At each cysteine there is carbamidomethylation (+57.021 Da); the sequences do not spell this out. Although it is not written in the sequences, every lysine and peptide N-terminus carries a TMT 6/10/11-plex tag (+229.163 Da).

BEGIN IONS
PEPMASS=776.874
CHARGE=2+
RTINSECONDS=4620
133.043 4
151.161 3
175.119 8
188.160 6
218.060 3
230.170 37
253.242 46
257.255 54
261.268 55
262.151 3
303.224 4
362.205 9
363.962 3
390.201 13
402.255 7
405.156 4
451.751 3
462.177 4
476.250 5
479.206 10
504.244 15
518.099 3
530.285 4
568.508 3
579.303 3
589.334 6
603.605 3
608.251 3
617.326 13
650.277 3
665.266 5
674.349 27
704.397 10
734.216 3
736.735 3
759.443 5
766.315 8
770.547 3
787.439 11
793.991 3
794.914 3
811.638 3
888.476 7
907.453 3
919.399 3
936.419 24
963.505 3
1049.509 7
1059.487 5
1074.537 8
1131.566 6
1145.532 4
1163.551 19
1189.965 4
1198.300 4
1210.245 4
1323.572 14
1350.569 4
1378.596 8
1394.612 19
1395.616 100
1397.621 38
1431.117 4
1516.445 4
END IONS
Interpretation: CNLGLTGEGCSR
P(correct): 0.99
Calculated mass: 1551.7337 Da; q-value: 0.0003; Protein: Uncharacterized protein (MGAL_10B087800, A0A8B6HRU8); Protein positions: 2433-2444; Taxon: Mytilus galloprovincialis; Measured neutral mass: 1551.733 Da
Annotation: 230.170 [intact tag] | 674.349 [b4] | 936.419 [y9] | 1163.551 [y11] | 504.244 [b2] | 617.326 [b3] | 390.201 [b1] | 787.439 [b5] | 479.206 [y4] | 362.205 [a1] | 1074.537 [b8] | 766.315 [y7] | 175.119 [y1] | 1049.509 [y10] | 888.476 [b6] | 589.334 [a3] | 1131.566 [b9] | 759.443 [a5] | 476.250 [a2] | 665.266 [y6] | 133.043 [immonium C(cam)] | 462.177 [y4-NH3] | 1145.532 [y11-H2O] | 405.156 [y3-NH3] | 919.399 [y9-NH3] | 608.251 [y5] | 262.151 [y2]

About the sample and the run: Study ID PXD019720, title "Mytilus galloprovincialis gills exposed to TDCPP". organism=Mytilus galloprovincialis. The sample: run type: fraction series; material: gills; mixed conditions: control, solvent control (acetone) and TDCPP 10 µg/L at 7 and 28 days; extract: high pH reversed-phase peptide fraction; fraction: fraction 4. Protease used: trypsin. Recorded on LTQ Orbitrap Elite.